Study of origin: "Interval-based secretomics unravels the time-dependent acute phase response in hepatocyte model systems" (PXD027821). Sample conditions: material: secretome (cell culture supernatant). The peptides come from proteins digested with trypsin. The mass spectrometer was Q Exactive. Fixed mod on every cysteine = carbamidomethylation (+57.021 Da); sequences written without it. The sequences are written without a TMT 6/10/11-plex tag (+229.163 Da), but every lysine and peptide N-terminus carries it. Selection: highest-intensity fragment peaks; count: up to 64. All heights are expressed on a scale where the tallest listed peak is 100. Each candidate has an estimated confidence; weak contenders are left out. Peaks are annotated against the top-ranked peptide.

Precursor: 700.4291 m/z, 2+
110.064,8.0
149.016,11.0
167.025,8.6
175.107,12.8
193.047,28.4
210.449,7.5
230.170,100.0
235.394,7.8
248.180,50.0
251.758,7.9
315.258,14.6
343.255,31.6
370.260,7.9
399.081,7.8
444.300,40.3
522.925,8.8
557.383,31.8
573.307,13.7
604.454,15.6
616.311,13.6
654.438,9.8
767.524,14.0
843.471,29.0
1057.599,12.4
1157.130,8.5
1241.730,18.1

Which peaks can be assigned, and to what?
230.17: cleaved tag
444.30: b2
557.38: b3
343.26: b1
843.47: y7
315.26: a1
767.52: b5
616.31: y5-NH3
1057.60: y9
654.44: b4

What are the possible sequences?
ITLPLPPYTR
Match probability: 0.99

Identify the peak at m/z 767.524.
The peak at m/z 767.524 is assigned to b5, which represents the first 5 residues (ITLPL), charge 1+.

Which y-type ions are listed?
y7 and y9.